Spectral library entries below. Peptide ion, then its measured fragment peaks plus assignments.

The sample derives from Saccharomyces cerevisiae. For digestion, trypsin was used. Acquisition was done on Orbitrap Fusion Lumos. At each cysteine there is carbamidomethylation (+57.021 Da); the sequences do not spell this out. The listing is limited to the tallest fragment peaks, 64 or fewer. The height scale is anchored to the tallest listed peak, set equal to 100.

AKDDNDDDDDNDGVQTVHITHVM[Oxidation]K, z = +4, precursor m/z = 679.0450
178.27	33	?
178.28	55	?
200.14	16	b2
203.07	9	internal-DD-CO
230.08	14	internal-DN
231.06	27	internal-DD
294.15	22	y2
346.09	15	internal-DDD
387.65	13	b7++
430.19	10	b4
441.24	10	y7++
460.13	11	internal-DDND
533.67	9	?
541.30	14	y9++
544.24	9	b5
560.69	9	?
564.81	10	?
596.32	23	y10-H2O++
596.81	43	y10-NH3++
605.32	54	y10++
608.70	9	b11-NH3++
610.31	12	?
626.93	9	?
631.32	12	y5
645.74	10	?
651.37	20	y12-CH4SO++
651.87	22	y12-CH4SO++ isotope
654.86	16	y11++
655.36	21	y11++ isotope
659.26	27	b6
663.71	12	?
665.78	9	?
666.21	12	b12-NH3++
670.87	25	?
673.16	10	?
673.34	11	?
675.04	19	?
675.23	10	?
683.37	100	y12++
690.18	9	?
698.76	10	?
708.88	12	y13-CH4SO++
740.88	61	y13++
765.91	11	y14-CH4SO++
774.29	28	b7
789.39	20	y14-NH3++
797.90	30	y14++
829.76	22	?
842.08	9	?
846.91	11	y15-NH3++
855.42	29	y15++
881.47	20	y7
882.47	21	y7 isotope
889.32	23	b8
912.93	11	y16++
913.43	15	y16++ isotope
970.44	11	y17++
1004.35	19	b9
1034.44	12	?
1101.36	12	b10-H2O
1119.37	29	b10
1532.08	9	?
1958.23	9	?
1969.56	9	?
Estimated confidence: 99%

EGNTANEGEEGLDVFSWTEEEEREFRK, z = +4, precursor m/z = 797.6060
157.13	3	?
159.09	2	imm(W)
187.07	3	b2
187.11	3	?
283.10	3	b3-H2O
286.14	4	internal-GLD
301.11	2	b3
316.11	2	internal-EGE
366.14	4	?
384.15	5	b4-H2O
397.17	2	?
402.16	3	b4
415.18	3	internal-EGLD
437.18	4	?
450.28	3	y3
455.19	5	b5-H2O
473.20	4	b5
561.78	2	y8++
570.22	3	b6-NH3
587.24	3	b6
591.61	2	y13+++
601.25	4	?
626.30	4	y9++
676.83	15	y10++
698.28	6	b7-H2O
699.26	4	b7-NH3
705.82	3	?
716.29	4	b7
749.34	7	?
769.87	26	y11++
804.38	3	y12-H2O++
813.38	63	y12++
822.87	11	?
840.44	2	?
844.33	3	?
872.41	3	?
877.12	4	?
877.91	5	y13-H2O++
878.41	6	y13-NH3++
884.34	3	b9-H2O
885.33	4	b9-NH3
886.92	100	y13++
902.35	6	b9
910.15	5	?
915.83	5	?
929.92	7	?
936.45	28	y14++
969.17	10	?
984.96	4	y15-H2O++
993.97	63	y15++
1002.20	11	?
1031.39	4	b10
1050.51	8	y16++
1053.38	2	?
1070.41	4	b11-H2O
1071.39	4	b11-NH3
1079.02	22	y17++
1088.42	12	b11
1134.53	3	y18-H2O++
1143.54	10	y18++
1208.06	2	y19++
1236.57	5	y20++
1316.53	13	b13
1415.60	2	b14
Estimated confidence: 99%

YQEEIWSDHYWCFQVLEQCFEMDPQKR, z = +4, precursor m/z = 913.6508
175.12	17	y1
178.27	25	?
178.28	40	?
181.10	53	?
215.14	8	?
259.09	9	internal-EE
264.67	7	y4++
275.10	22	b2-NH3
292.13	59	b2
421.17	19	b3
436.16	7	internal-CFQ
528.32	100	y4
550.21	16	b4
605.77	12	y9++
643.35	13	y5
663.30	7	b5
664.84	10	?
669.80	9	y10++
725.32	8	y11-H2O++
734.32	13	y11++
774.39	17	y6
785.82	7	?
790.86	22	y12++
819.95	8	?
840.40	15	y13++
841.34	8	?
868.06	11	?
868.63	12	?
903.43	21	y7
905.64	10	?
909.64	21	?
909.90	7	?
935.41	8	?
977.96	10	y15++
978.46	15	y15++ isotope
987.40	8	?
991.43	7	?
997.10	23	y22+++
1035.13	20	?
1050.50	31	y8
1057.97	16	y16++
1058.04	7	?
1060.44	8	?
1078.14	22	?
1100.61	8	?
1114.58	7	?
1114.82	10	?
1120.82	46	y25+++
1151.02	14	y17++
1157.83	14	?
1179.10	7	?
1210.53	33	y9
1232.54	7	y18++
1233.05	17	y18++ isotope
1299.67	11	?
1322.57	8	?
1328.68	20	?
1329.68	20	?
1338.59	27	y10
1412.75	7	?
1467.63	23	y11
1553.62	7	b23-H2O++
1580.72	14	y12
1679.78	7	y13
Estimated confidence: 99%

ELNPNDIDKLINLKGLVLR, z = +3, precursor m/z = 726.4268
175.12	5	y1
178.27	3	?
197.13	12	?
212.10	3	internal-NP
215.14	24	a2
225.12	10	b2-H2O
226.12	5	?
228.13	2	internal-LN
240.16	5	?
243.13	12	b2
327.13	7	internal-PND
339.17	14	b3-H2O
339.20	3	?
343.24	2	y6++
357.18	9	b3
387.27	2	y3
440.21	2	internal-PNDI
456.80	5	y8++
501.26	4	?
513.35	3	y9++
555.24	6	internal-PNDID
557.38	26	y5
569.89	2	y10++
575.69	2	?
602.03	7	?
607.70	39	y16+++
614.34	8	?
633.93	7	y11++
634.37	4	?
640.04	11	?
645.72	25	y17+++
683.34	3	internal-PNDIDK
683.75	2	?
685.47	14	y6
685.71	3	?
691.45	7	y12++
709.41	4	?
714.75	3	?
715.08	5	?
720.42	33	prec-H2O+++
720.76	57	prec-NH3+++
747.99	8	y13++
796.42	3	?
798.56	6	y7
805.50	10	y14++
854.01	2	y15-NH3++
854.51	3	y15-NH3++ isotope
862.53	13	y15++
902.05	3	y16-H2O++
902.54	11	y16-NH3++
909.50	3	?
911.05	100	y16++
912.60	16	y8
959.56	6	y17-NH3++
968.07	23	y17++
1025.68	11	y9
1030.10	3	?
1030.60	4	?
1114.65	4	?
1134.58	2	b10-H2O
1138.77	7	y10
1227.73	5	?
1266.86	4	y11
1381.89	4	y12
Estimated confidence: 99%

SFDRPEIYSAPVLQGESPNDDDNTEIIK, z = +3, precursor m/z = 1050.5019
169.13	16	internal-PV-CO
178.27	7	?
178.28	6	?
197.13	14	internal-PV
242.15	11	internal-LQ
260.20	12	y2
310.21	10	internal-PVL
315.13	5	internal-QGE
373.28	7	y3
438.27	14	internal-PVLQ
502.32	5	y4
506.24	6	b4
539.25	6	b9-H2O++
548.26	5	b9++
574.77	13	b10-H2O++
583.78	7	b10++
624.34	5	internal-PVLQGE
632.30	15	b11++
637.30	35	y11++
680.82	15	y12++
681.32	16	y12++ isotope
681.84	6	b12++
717.41	13	y6
732.33	9	b6
830.92	8	b15++
832.44	10	y7
845.42	18	b7
901.32	5	?
947.47	13	y8
985.47	5	?
992.48	8	y18++
1008.48	15	b8
1014.40	5	?
1062.50	12	y9
1077.50	6	b9-H2O
1095.51	16	b9
1138.55	25	a10
1148.54	7	b10-H2O
1166.55	100	b10
1176.54	12	y10
1256.57	5	y11-NH3
1273.59	82	y11
1334.67	17	a12
1360.62	43	y12
1362.67	39	b12
1363.67	47	b12 isotope
1447.76	9	a13
1448.76	10	a13 isotope
1475.75	26	b13
1476.76	35	b13 isotope
1489.67	9	y13
1529.67	7	y14-NH3
1546.69	40	y14
1547.69	42	y14 isotope
1603.81	11	b14
1604.82	16	b14 isotope
1657.73	12	y15-NH3
1658.72	15	y15-NH3 isotope
1674.75	7	y15
1788.83	6	?
1789.87	9	b16
1790.88	12	b16 isotope
1876.91	5	b17
1877.91	9	b17 isotope
Estimated confidence: 99%